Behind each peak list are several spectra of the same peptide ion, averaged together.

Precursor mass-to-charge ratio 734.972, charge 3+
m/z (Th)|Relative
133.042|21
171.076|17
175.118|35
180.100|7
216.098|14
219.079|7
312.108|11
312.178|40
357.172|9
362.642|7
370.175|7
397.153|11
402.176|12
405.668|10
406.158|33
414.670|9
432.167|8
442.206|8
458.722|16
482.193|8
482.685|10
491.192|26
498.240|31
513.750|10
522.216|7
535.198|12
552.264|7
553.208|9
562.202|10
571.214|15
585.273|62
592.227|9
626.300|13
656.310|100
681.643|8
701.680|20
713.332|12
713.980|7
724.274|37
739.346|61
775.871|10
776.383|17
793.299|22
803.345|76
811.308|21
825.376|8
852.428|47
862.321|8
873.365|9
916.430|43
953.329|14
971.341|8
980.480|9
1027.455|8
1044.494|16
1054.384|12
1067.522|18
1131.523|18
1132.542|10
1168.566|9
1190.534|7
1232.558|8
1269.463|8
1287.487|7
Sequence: (itraq4)-S(ph)GPSGNSC(cam)TSQLM(ox)ASGEHR
Estimated probability: 0.98
PTMs: an iTRAQ 4-plex tag on the N-terminus, phosphorylation on S1, carbamidomethylation on C8 and oxidation on M13
Formula: C79[13C]3H136N28[15N]O36PS2
Theoretical neutral mass: 2201.8953 Da
Intensity explained: 75%
Bonds covered: 14 of 18
Order not fixed by the main ion series: G2-S4, G5-N6, G16-E17
Assigned peaks: [(133.042, "immonium C(cam)"), (175.118, "y1+"), (216.098, "internal SQ"), (219.079, "internal M(ox)A"), (312.108, "b1+"), (312.178, "y2+"), (370.175, "y7-CH4SO++"), (402.176, "y7++"), (458.722, "y8++"), (498.240, "y4+"), (513.750, "y9-H2O++"), (535.198, "b4-H2O+"), (553.208, "b4+"), (585.273, "y5+"), (592.227, "b5-H2O+"), (626.300, "b6-H3PO4+"), (656.310, "y6+"), (713.332, "b7-H3PO4+"), (724.274, "b6+"), (739.346, "y7-CH4SO+"), (793.299, "b7-H2O+"), (803.345, "y7+"), (811.308, "b7+"), (852.428, "y8-CH4SO+"), (873.365, "b8-H3PO4+"), (916.430, "y8+"), (953.329, "b8-H2O+"), (971.341, "b8+"), (980.480, "y9-CH4SO+"), (1027.455, "y9-NH3+"), (1044.494, "y9+"), (1054.384, "b9-H2O+"), (1067.522, "y10-CH4SO+"), (1131.523, "y10+"), (1132.542, "y10+ iso1"), (1168.566, "y11-CH4SO+"), (1232.558, "y11+"), (1269.463, "b11-H2O+"), (1287.487, "b11+")]

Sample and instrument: Source organism: Mus musculus. Fragment ions were generated by HCD.